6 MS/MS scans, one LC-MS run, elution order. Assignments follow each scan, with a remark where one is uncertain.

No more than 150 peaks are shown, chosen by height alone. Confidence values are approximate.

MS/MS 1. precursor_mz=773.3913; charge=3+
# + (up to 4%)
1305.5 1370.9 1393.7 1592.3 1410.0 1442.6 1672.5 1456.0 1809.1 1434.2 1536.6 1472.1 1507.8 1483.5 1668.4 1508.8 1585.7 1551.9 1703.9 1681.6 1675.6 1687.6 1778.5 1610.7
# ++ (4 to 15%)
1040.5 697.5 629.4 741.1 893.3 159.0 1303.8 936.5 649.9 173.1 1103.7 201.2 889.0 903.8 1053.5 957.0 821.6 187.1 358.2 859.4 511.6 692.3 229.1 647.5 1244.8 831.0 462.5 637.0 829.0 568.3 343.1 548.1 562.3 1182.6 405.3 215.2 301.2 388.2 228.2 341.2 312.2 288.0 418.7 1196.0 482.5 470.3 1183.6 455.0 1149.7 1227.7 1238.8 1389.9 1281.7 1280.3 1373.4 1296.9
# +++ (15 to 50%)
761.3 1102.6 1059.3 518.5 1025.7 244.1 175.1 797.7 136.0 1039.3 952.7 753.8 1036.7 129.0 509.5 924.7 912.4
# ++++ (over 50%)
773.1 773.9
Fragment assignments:
136.0  Imm-Y
173.1  a2
175.1  y1
201.2  b2
388.2  y3-NH3
405.3  y3
518.5  y4
568.3  b11++
647.5  y5
697.5  b13++
761.3  y6
924.7  y7
952.7  y15++
957.0  b17++
1036.7  b10
1053.5  y8
1059.3  y18++
1102.6  y19++
1182.6  y9
1183.6  y9 isotope
1281.7  y10
1393.7  b13
1610.7  y13
Assignment: LSGGVHRLESVEEYNELMVR as its M+1 isotope (99%)
Chemical formula: C99H161N29O33S
Theoretical neutral mass: 2316.1532 Da
Share of listed intensity explained: 30%
Protein match: PDZ domain-containing protein 2 (Pdzd2, E9Q1M1)
Residues: 507-526

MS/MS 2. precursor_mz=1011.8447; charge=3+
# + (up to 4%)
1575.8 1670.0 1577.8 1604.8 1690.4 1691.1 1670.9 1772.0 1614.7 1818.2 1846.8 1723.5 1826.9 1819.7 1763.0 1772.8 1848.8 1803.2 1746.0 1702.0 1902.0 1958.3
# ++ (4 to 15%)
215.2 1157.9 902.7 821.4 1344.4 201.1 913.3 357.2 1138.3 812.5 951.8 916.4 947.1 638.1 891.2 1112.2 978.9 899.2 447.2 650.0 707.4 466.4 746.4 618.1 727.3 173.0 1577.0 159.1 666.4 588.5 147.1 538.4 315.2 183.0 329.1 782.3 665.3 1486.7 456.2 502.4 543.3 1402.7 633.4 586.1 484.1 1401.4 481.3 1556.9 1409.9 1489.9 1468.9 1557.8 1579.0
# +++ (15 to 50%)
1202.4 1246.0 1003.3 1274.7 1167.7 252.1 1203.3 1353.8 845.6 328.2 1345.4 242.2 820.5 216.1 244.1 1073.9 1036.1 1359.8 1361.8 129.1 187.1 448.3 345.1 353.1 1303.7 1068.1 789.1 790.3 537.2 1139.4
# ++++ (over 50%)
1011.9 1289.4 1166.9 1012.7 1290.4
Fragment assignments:
129.1  y1-H2O
147.1  y1
187.1  a2
215.2  b2
244.1  y2
328.2  b3
456.2  b4
543.3  b5
638.1  y13++
789.1  y16++
845.6  y17++
951.8  y19++
1073.9  y21++
1138.3  y22++
1166.9  y23++
1202.4  y24++
1246.0  y25++
1274.7  y13
1289.4  y26++
1361.8  y14
1409.9  y28++
1489.9  y15
1902.0  y19
Assignment: VDIQSSAGEEDVLLSKSPSSLSANVTSSPK as its M+1 isotope (98%)
Chemical formula: C127H214N34O51
Theoretical neutral mass: 3031.5197 Da
Share of listed intensity explained: 33%
Protein match: Ubiquitin carboxyl-terminal hydrolase 32 (Usp32, F8VPZ3)
Residues: 1345-1374

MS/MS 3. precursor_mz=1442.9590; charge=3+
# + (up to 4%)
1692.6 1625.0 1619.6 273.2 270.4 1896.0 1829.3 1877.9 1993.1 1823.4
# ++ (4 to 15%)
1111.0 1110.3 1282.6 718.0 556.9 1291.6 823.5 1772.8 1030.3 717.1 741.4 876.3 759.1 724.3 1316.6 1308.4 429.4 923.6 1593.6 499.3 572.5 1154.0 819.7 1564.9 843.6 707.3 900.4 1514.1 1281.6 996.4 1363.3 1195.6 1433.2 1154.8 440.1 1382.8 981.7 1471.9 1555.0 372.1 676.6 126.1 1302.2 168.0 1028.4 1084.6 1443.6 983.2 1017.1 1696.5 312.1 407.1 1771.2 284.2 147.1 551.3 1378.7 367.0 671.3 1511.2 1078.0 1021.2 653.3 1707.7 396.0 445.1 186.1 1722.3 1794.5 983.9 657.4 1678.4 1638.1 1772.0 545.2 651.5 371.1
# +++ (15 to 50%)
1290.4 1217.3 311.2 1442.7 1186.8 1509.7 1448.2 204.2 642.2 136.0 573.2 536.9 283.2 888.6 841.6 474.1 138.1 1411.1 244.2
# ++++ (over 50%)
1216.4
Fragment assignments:
136.0  Imm-Y
147.1  y1
244.2  y2
311.2  b2
474.1  b3
536.9  y9++
573.2  b4 or y5
651.5  y11++
759.1  y13++
823.5  y14++
1017.1  y17++
1110.3  y19++
1216.4  y21++
1511.2  y25++
1619.6  b13
Assignment: YFYVN[+0.9840]EQSGESQWEFPDGEEEEESQTKEVRDESLPK as its M+1 isotope (55%); YFYVNEQSGESQWEFPDGEEEEESQ[+0.9840]TKEVRDESLPK as its M+1 isotope (15%); YFYVNEQ[+0.9840]SGESQWEFPDGEEEEESQTKEVRDESLPK as its M+1 isotope (15%)
Protein match: Formin-binding protein 4 (Fnbp4, Q6ZQ03)
Residues: 620-655

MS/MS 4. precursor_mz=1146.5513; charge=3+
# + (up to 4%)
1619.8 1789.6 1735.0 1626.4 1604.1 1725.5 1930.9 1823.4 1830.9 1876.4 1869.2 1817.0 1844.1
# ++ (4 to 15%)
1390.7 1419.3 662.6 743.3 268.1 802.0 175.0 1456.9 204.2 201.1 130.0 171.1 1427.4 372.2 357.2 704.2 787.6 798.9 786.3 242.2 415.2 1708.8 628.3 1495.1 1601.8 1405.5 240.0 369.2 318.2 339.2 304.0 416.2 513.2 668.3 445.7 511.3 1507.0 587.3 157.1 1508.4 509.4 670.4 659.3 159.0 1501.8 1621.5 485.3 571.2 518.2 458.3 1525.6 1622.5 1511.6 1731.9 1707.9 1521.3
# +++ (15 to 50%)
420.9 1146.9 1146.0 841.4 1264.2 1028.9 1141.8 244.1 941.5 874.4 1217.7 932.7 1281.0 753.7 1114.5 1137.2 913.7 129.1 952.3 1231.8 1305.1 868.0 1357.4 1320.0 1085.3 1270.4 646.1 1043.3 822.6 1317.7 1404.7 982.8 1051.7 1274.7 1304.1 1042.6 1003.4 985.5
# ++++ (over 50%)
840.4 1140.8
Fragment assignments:
157.1  y1-H2O
159.0  Imm-W
171.1  b2
175.0  y1
242.2  b3
372.2  y3-H2O or y6++
420.9  y7++
485.3  b5
518.2  y4
628.3  y5-H2O
659.3  y12++
668.3  b7-NH3
743.3  y6
840.4  y7
841.4  y7 isotope
868.0  b16++
941.5  y8
1028.9  y9
1317.7  y12
1390.7  b12
1404.7  y13
1405.5  y13 isotope
1501.8  b14-NH3
1601.8  b15-H2O
1619.8  b15
1735.0  b16
1817.0  y17
Assignment: GIAENEAFDWEKAGTDALLSTSTSTPPQQNTR as its M+2 isotope (90%)
Chemical formula: C146H227N41O55
Theoretical neutral mass: 3434.6226 Da
Share of listed intensity explained: 29%
Protein match: Tau-tubulin kinase 1 (Ttbk1, Q6PCN3)
Residues: 301-332

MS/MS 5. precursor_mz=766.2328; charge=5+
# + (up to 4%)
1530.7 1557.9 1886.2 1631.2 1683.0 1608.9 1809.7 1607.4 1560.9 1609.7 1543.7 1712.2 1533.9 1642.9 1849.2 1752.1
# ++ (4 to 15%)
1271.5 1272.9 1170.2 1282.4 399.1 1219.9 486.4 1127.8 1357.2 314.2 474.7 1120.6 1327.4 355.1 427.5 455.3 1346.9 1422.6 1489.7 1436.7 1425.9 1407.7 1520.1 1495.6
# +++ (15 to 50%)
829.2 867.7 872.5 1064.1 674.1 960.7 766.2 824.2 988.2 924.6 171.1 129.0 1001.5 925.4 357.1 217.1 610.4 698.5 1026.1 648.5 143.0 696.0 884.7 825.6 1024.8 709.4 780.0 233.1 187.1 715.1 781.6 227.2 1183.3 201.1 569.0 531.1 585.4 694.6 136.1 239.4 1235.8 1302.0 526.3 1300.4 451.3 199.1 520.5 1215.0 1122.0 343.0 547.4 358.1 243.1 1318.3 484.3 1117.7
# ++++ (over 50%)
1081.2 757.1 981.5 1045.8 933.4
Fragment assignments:
136.1  Imm-Y
171.1  b2
243.1  y2-NH3
357.1  y3
484.3  b9++
520.5  y4
648.5  y5
674.1  y11++
933.4  b17++
981.5  y16++
1045.8  y17++
1081.2  y18++
1120.6  y9
1122.0  y19-H2O++
1346.9  y11
Assignment: VALTLKPQDPMEQNVAELLQFLLLKDQTKYPIK as its M+2 isotope (85%)
Chemical formula: C176H290N42O50S
Theoretical neutral mass: 3824.1162 Da
Share of listed intensity explained: 24%
Protein match: Melanoma-associated antigen E1 (Magee1, Q6PCZ4)
Residues: 449-481

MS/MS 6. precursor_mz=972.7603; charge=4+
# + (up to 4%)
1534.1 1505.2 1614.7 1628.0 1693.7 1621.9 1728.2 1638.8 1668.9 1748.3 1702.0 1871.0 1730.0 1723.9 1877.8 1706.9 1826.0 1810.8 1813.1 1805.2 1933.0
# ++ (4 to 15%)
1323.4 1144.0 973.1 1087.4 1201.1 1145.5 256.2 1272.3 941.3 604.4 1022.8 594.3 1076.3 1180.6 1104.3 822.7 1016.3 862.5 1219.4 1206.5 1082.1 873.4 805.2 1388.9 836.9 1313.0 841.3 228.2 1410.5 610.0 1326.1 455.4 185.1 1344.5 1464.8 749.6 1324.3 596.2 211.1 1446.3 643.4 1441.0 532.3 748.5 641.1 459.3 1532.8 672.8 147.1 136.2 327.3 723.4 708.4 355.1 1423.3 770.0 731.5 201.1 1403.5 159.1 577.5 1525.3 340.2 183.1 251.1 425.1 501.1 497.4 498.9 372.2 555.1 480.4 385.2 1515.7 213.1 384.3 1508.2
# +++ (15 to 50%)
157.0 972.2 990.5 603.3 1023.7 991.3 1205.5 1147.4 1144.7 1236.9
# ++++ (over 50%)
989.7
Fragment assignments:
147.1  y1
157.0  b2
201.1  y2-NH3
228.2  a3
256.2  b3
355.1  b4
385.2  y4-NH3
596.2  b6
603.3  y12++
1022.8  y20++
1087.4  y21++ or b21-H2O++
1144.0  y22++
1201.1  y23++
1205.5  y12
1206.5  y12 isotope
1323.4  y26++
1344.5  b13
1388.9  y27++
1532.8  y30++
Assignment: VGVVQLLLSSNMCAALLEPRPGDTTDPNGTSPLHLAAK as its M+2 isotope (90%); VGVVQLLLSSNMCAALLEPRPGDTTDPN[+0.9840]GTSPLHLAAK as its M+1 isotope (5%)
Chemical formula: C168H281N47O54S2
Theoretical neutral mass: 3885.0128 Da
Share of listed intensity explained: 24%
Protein match: Caskin-1 (Caskin1, Q6P9K8)
Residues: 161-198

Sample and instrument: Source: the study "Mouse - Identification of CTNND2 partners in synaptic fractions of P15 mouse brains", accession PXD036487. The analysed material came from Mus musculus. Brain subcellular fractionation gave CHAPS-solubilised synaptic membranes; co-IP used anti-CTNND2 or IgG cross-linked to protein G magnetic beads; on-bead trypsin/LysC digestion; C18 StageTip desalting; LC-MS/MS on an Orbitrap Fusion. The sample: strain: Swiss; material: brain synaptic membrane fraction; time: postnatal day 15. Proteins were subjected to digestion with trypsin. Mass spectrometer: Orbitrap Fusion. Fragmentation method: HCD. MS2 resolution: low (0.5 m/z tolerance).